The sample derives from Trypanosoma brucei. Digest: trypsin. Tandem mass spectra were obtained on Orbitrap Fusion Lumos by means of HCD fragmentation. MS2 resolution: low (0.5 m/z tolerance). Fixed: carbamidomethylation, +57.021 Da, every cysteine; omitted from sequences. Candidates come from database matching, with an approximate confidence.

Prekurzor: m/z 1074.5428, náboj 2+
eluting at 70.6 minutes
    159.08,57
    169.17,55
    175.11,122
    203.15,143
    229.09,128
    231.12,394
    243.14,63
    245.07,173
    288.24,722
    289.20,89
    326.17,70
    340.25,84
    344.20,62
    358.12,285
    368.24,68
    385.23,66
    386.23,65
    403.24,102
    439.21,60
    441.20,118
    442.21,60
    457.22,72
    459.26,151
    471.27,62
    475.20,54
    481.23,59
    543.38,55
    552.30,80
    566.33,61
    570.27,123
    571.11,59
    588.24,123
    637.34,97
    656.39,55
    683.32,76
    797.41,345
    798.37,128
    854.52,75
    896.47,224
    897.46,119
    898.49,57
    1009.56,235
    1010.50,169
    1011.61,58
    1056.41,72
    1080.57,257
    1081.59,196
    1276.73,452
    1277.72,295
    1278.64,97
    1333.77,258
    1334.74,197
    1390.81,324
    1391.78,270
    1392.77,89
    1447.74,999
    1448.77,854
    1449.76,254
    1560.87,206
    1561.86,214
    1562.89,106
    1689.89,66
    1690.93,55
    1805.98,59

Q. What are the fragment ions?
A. 175.11 is y_1, 288.24 is y_2, 403.24 is y_3, 566.33 is y_4, 637.34 is y_5, 797.41 is y_6, 896.47 is y_7, 1009.56 is y_8, 1080.57 is y_9, 1276.73 is y_11, 1333.77 is y_12, 1390.81 is y_13, 1447.74 is y_14, 1560.87 is y_15, 1689.89 is y_16, 231.12 is b_2, 344.20 is b_3, 459.26 is b_4, 588.24 is b_5, 385.23 is y_3-H2O, 326.17 is b_3-H2O, 441.20 is b_4-H2O, 570.27 is b_5-H2O, 683.32 is b_6-H2O, 854.52 is b_9-H2O, 203.15 is a_2, 571.11 is b_5-H2O iso1, 798.37 is y_6 iso1, 897.46 is y_7 iso1, 1010.50 is y_8 iso1, 1081.59 is y_9 iso1, 1277.72 is y_11 iso1, 1334.74 is y_12 iso1, 1391.78 is y_13 iso1, 1448.77 is y_14 iso1, 1561.86 is y_15 iso1, 1690.93 is y_16 iso1

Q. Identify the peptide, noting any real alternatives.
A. TELDELGGGPVALVCAYDLR
Estimated probability: 0.99
Other possibilities: none found

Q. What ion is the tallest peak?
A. m/z 1447.74 is y_14: the last 14 residues (GGGPVALVCAYDLR), charge 1+.

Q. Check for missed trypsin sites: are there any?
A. No site was missed.

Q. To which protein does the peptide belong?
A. Aldehyde dehydrogenase domain-containing protein (Tb08.6H23.40, Q57U66), residues 519 to 538.